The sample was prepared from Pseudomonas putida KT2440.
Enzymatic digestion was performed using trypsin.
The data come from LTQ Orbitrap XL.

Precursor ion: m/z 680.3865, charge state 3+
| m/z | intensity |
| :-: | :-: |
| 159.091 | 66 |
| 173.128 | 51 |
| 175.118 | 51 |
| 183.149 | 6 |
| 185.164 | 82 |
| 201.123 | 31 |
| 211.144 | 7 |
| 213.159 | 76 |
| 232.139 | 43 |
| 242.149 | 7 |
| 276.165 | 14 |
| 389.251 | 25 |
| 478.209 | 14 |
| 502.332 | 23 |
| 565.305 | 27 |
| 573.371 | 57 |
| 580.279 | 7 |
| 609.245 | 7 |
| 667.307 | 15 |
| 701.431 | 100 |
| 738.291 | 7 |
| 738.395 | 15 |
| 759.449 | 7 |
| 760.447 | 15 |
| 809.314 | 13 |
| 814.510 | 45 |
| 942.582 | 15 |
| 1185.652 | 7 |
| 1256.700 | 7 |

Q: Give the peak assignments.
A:
mz,ion
175.118,y1 +R
276.165,y2 +T
389.251,y3 +L
502.332,y4 +L
573.371,y5 +A
701.431,y6 +Q
814.510,y7 +I
942.582,y8 +Q
1185.652,y10 +NE
1256.700,y11 +A
213.159,b2 +IV
185.164,a2
242.149,int QI

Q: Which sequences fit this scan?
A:
1. IVIAGDTLANEQIQALLTR (confidence 0.99)